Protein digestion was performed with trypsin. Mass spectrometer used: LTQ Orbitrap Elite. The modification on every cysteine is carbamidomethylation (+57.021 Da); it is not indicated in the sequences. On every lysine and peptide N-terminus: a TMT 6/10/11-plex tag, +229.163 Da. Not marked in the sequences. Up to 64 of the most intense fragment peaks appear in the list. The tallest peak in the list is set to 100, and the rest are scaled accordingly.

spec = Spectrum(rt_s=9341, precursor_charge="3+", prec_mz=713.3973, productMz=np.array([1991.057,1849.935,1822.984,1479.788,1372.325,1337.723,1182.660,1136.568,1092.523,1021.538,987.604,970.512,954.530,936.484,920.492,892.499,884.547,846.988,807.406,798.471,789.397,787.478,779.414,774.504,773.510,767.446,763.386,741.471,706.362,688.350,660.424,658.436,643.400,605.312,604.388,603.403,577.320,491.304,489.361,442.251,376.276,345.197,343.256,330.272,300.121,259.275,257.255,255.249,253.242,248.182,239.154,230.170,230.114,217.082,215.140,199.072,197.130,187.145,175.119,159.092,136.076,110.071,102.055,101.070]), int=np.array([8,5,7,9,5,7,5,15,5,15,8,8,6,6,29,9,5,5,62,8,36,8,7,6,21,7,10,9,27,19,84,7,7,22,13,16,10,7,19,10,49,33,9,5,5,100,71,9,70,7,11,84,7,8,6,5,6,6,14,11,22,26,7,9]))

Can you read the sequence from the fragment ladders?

The precursor at m/z 713.3973, charge 3+, has a neutral mass of 2137.170 Da.

Take water plus a proton (19.018) as the start and read the y series from the C-terminus:
y1 376.276: +357.258 = K(+229.16)
y2 489.361: +113.085 = L/I
y3 603.403: +114.042 = N
y4 660.424: +57.021 = G
y5 773.510: +113.086 = L/I
Intact peptide (MH+) less the final y ion: 1364.67 = an unresolved gap

b-ion ladder, read starting at the N-terminus, from a single proton (1.007):
b1 345.197: +344.190 = D with the terminal +229.16
b2 442.251: +97.054 = P
b3 605.312: +163.061 = Y
b4 706.362: +101.050 = T
b5 807.406: +101.044 = T
b6 920.492: +113.086 = L/I
b7 1021.538: +101.046 = T
b8 1136.568: +115.030 = D

From b 1136.568, y 773.510 and the neutral mass: 229.11 = a gap (could be Q + T, in either order)

These steps get as far as DPYTTLTD(229.11 Da)LGNLK, leaving the gaps open. L stands for leucine or isoleucine, which have the same mass.

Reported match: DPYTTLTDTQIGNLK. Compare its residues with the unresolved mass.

Gap 229.11 -> TQ (229.106)
Whole peptide: calculated 2137.167 Da, measured 2137.170.

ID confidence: firm
Matched peaks:
intact tag 230.170
y4 660.424
b5 807.406
y1 376.276
b5-H2O 789.397
b1 345.197
b6 920.492
b4 706.362
imm(Y) 136.076
b3 605.312
y5 773.510
y2 489.361
b4-H2O 688.350
y3 603.403
b8 1136.568
b7 1021.538
a3 577.320
b2 442.251
imm(Q) 101.070
a6 892.499
int TD 217.082
y4-NH3 643.400
int TQ 230.114
y12++ 767.446
a5 779.414
int TL 215.140
int TL-CO 187.145
int TL-H2O 197.130
int TD-H2O 199.072
y6-NH3 884.547